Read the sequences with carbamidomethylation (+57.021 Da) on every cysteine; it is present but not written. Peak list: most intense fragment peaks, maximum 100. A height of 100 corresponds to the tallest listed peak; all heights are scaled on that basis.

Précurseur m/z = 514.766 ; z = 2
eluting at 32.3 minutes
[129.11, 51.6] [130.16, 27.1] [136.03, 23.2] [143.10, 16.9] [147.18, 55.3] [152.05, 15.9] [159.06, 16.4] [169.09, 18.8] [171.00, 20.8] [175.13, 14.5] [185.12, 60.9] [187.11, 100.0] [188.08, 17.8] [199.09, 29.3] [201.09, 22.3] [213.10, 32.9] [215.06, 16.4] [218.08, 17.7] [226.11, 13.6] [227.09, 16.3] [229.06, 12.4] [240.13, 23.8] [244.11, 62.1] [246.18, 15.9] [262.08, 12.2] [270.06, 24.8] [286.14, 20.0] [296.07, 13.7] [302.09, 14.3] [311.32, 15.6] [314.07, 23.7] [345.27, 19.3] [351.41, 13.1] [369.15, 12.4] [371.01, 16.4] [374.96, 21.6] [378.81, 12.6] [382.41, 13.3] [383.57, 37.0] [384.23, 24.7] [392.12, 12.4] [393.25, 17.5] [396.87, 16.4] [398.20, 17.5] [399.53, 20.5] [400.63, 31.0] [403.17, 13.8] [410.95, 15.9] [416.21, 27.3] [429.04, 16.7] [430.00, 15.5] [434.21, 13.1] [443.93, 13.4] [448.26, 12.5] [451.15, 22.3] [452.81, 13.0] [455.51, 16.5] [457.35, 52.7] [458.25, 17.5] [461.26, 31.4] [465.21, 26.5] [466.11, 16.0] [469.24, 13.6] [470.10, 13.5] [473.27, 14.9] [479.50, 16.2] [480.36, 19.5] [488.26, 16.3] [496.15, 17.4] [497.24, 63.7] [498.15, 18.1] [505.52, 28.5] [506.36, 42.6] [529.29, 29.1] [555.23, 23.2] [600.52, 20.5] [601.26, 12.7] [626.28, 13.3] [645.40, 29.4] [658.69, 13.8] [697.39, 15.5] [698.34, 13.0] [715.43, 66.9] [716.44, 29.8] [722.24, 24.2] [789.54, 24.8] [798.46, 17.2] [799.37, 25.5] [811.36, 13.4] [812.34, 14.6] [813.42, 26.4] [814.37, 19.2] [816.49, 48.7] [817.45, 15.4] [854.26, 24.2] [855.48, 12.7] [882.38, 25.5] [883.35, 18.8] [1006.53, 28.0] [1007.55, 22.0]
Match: DPTN[Deamidated]ALATPK
Estimated confidence: very high
PTMs: deamidation on N4 | Molecular formula: C44H73N11O17 | Monoisotopic mass: 1027.5186 Da | Intensity explained: 30% | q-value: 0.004 | Residues whose order the peaks leave open: none
Matched peaks: 147.18 = y1 +K; 244.11 = y2 +P; 345.27 = y3 +T; 416.21 = y4 +A; 529.29 = y5 +L; 600.52 = y6 +A; 715.43 = y7 +N[Deamidated]; 816.49 = y8 +T; 457.35 = y9^2+ +P; 213.10 = b2 +DP; 314.07 = b3 +T; 882.38 = b9; 129.11 = y1-H2O; 398.20 = y4-H2O; 697.39 = y7-H2O; 798.46 = y8-H2O; 296.07 = b3-H2O; 185.12 = a2; 286.14 = a3; 716.44 = y7 iso1; 817.45 = y8 iso1

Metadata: Digestion of the proteins employed trypsin. Acquisition: HCD on Orbitrap Fusion. Fragment m/z values are accurate only to about 0.5.